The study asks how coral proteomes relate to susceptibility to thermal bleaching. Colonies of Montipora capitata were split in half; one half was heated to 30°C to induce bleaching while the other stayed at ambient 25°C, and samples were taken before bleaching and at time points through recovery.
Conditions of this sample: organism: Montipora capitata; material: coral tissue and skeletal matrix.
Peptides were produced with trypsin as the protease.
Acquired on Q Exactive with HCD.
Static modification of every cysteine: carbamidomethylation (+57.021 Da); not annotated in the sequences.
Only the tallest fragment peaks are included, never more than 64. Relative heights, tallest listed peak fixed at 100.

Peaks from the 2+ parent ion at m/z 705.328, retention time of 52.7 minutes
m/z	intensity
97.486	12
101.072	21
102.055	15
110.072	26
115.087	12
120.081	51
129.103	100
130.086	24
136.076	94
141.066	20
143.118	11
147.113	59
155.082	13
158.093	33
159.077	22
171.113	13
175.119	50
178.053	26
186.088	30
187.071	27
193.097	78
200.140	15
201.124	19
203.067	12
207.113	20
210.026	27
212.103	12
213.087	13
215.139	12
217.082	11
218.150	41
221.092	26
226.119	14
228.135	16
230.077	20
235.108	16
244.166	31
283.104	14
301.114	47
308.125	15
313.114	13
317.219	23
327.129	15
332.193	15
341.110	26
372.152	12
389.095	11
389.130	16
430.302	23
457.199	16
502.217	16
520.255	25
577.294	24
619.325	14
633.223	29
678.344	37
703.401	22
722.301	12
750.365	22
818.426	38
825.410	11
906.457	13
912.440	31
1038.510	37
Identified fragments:
m/z 147.113: y1
m/z 218.150: y2
m/z 317.219: y3
m/z 430.302: y4
m/z 703.401: y7
m/z 818.426: y8
m/z 1038.510: y10
m/z 187.071: b2
m/z 301.114: b3
m/z 372.152: b4
m/z 129.103: y1-H2O
m/z 130.086: y1-NH3
m/z 200.140: y2-H2O
m/z 201.124: y2-NH3
m/z 283.104: b3-H2O
m/z 159.077: a2
m/z 389.130: int. DSAD
m/z 136.076: imm. Y
Potential peptides:
* ADNAGYDSADLVAK - 0.90
PTMs: none
Chemical formula: C59H92N16O24
Calculated monoisotopic mass: 1408.6470 Da
Backbone bonds with an ion: 9 of 13
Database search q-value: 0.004
Residues the ladder does not order: A1-D2, G5-Y6, S8-D10